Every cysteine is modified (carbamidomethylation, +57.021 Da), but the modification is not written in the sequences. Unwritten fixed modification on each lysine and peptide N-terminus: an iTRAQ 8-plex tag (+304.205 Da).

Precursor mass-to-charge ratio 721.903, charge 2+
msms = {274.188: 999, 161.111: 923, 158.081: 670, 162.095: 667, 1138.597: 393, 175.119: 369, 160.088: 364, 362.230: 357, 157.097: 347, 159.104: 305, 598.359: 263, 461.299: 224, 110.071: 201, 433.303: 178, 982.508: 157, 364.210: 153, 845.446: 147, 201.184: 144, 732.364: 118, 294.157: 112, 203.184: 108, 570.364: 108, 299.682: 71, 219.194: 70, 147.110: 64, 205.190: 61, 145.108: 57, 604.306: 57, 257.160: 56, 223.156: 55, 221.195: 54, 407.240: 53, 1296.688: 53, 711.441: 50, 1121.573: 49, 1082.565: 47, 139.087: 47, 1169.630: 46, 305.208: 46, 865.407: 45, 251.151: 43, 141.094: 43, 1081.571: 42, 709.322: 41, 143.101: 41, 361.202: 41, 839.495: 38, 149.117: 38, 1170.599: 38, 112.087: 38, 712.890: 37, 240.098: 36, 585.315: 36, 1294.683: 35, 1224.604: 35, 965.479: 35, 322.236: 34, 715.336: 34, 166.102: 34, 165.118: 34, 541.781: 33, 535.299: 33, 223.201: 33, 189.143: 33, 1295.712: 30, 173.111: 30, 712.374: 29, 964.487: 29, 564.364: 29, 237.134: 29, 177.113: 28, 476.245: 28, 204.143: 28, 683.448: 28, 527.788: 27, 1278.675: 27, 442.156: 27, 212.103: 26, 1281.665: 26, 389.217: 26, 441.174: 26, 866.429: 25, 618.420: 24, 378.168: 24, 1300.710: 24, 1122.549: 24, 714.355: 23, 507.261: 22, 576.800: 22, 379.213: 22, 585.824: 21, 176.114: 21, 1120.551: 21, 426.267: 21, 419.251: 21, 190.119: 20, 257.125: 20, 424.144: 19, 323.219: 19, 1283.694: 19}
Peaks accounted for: 110.071 -> Imm-H, 112.087 -> Imm-R-NH3, 175.119 -> y1+, 257.160 -> y2-NH3+, 274.188 -> y2+, 362.230 -> b1+, 389.217 -> y3+, 433.303 -> a2+, 461.299 -> b2+, 476.245 -> y4+, 570.364 -> a3+, 576.800 -> b8-NH3++, 585.315 -> b8++, 598.359 -> b3+, 604.306 -> y5+, 683.448 -> a4+, 711.441 -> b4+, 712.890 -> precursor-H2O++, 714.355 -> y6-H2O+, 715.336 -> y6-NH3+, 732.364 -> y6+, 839.495 -> b5+, 845.446 -> y7+, 964.487 -> y8-H2O+, 965.479 -> y8-NH3+, 982.508 -> y8+, 1081.571 -> y9+, 1082.565 -> y9+ isotope, 1169.630 -> b8+
Ranking: {"GVHIQQSDVR": "99%"}
Molecular formula: C54[13C]7H103N20[15N]O19
Intensity explained: 38%
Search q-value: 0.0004
Protein match: Mg-protoporphyrin IX chelatase (PHATRDRAFT_50740, B7FTA2)
Position in protein: 572-581
Species: Phaeodactylum tricornutum
Order taken from the database: none

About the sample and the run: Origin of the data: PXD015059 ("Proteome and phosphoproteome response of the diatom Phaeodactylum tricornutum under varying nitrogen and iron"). The sample analysed here came from Phaeodactylum tricornutum. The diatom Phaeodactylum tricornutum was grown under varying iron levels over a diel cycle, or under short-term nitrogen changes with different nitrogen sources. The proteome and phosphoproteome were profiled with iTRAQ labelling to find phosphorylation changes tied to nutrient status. Sample conditions: material: cells. Digestion protease: trypsin. Acquisition instrument: LTQ Orbitrap Velos.